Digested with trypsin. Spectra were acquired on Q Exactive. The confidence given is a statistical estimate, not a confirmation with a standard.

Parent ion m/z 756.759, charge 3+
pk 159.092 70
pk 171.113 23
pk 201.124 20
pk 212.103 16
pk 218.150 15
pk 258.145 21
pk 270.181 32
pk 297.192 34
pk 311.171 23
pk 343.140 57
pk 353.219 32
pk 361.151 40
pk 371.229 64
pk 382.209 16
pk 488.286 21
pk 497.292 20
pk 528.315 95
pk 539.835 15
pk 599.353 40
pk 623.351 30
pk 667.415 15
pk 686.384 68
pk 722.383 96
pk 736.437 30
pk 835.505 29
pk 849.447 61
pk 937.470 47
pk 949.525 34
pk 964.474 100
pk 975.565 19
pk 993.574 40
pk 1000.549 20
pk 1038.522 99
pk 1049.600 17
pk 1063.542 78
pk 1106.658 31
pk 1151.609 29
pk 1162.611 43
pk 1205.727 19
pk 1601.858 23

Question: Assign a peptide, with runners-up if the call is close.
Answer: LGVTPAKPQTIVVDYSAPNVAK (firm, 99%)

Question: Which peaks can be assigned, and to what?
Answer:
| m/z | ion |
|---|---|
| 218.150 | y2 |
| 528.315 | y5 |
| 599.353 | y6 |
| 686.384 | y7 |
| 849.447 | y8 |
| 964.474 | y9 |
| 1063.542 | y10 |
| 1162.611 | y11 |
| 1601.858 | y15 |
| 949.525 | y18++ |
| 171.113 | b2 |
| 270.181 | b3 |
| 371.229 | b4 |
| 667.415 | b7 |
| 993.574 | b10 |
| 497.292 | b10++ |
| 1106.658 | b11 |
| 1205.727 | b12 |
| 201.124 | y2-NH3 |
| 353.219 | b4-H2O |
| 975.565 | b10-H2O |
| 488.286 | b10-H2O++ |
| 212.103 | internal PN |
| 258.145 | internal GVT |
| 297.192 | internal PAK |
| 311.171 | internal PNV |
| 382.209 | internal APNV |
| 623.351 | internal PAKPQT |
Probably co-isolated: SSWITSQPSLYSR, 2+, precursor 756.38. Ions: b3 361.151, y6 722.383, y8 937.470, y9 1038.522, y10 1151.609